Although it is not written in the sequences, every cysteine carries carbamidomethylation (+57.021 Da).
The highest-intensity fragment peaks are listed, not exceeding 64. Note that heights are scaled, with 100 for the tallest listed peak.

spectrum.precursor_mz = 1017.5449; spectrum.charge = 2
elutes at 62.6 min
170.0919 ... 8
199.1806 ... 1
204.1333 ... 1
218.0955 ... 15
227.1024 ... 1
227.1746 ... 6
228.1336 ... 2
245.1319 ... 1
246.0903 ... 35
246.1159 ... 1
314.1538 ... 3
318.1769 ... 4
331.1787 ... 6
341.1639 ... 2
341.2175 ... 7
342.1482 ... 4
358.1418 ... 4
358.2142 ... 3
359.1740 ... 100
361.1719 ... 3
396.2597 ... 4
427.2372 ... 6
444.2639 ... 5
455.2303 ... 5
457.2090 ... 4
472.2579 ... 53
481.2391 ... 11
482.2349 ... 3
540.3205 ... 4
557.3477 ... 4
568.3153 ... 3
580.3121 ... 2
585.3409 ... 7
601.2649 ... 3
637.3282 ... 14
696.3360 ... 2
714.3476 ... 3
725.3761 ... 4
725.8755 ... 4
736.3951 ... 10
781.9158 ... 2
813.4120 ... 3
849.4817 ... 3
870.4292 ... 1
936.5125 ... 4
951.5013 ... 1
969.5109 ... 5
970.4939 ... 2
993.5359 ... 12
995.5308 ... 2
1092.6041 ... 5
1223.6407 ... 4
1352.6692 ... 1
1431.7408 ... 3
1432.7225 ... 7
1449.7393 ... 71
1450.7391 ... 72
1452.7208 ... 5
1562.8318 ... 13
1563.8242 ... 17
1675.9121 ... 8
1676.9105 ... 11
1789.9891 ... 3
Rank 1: NMIILPEMVGSIVGVYNGK
Chance of being right: 99%
Modified residues: none | Chemical formula: C91H152N22O26S2 | Intensity explained: 89% | Bonds covered: 15 of 18
Matched peaks: 204.1333 -> y(2), 318.1769 -> y(3), 481.2391 -> y(4), 580.3121 -> y(5), 637.3282 -> y(6), 736.3951 -> y(7), 849.4817 -> y(8), 936.5125 -> y(9), 993.5359 -> y(10), 1092.6041 -> y(11), 1223.6407 -> y(12), 1449.7393 -> y(14), 725.3761 -> y(14)²⁺, 1562.8318 -> y(15), 781.9158 -> y(15)²⁺, 1675.9121 -> y(16), 246.0903 -> b(2), 359.1740 -> b(3), 472.2579 -> b(4), 585.3409 -> b(5), 1431.7408 -> y(14)-H2O, 1432.7225 -> y(14)-NH3, 341.1639 -> b(3)-H2O, 342.1482 -> b(3)-NH3, 455.2303 -> b(4)-NH3, 568.3153 -> b(5)-NH3, 218.0955 -> a(2), 331.1787 -> a(3), 444.2639 -> a(4), 557.3477 -> a(5), 199.1806 -> internal II-CO, 227.1024 -> internal PE, 227.1746 -> internal II, 245.1319 -> internal MI, 358.1418 -> internal PEM, 358.2142 -> internal MII, 457.2090 -> internal PEMV, 601.2649 -> internal PEMVGS, 725.8755 -> y(14)²⁺ isotope, 1450.7391 -> y(14) isotope, 1563.8242 -> y(15) isotope, 1676.9105 -> y(16) isotope

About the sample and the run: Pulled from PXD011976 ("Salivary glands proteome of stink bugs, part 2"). Organism: Nezara viridula. Salivary gland proteomes of two phytophagous stink bugs, the invasive brown marmorated stink bug and the native southern green stink bug, were characterised by LC-MS/MS to compare salivary protein functions relevant to plant-insect interactions. This part of the dataset holds the southern green stink bug sample. Experimental condition: material: salivary glands; sex and stage: mature female; extract: soluble protein extract, trypsin digest. Enzyme: trypsin. Instrument for these spectra: Q Exactive Plus.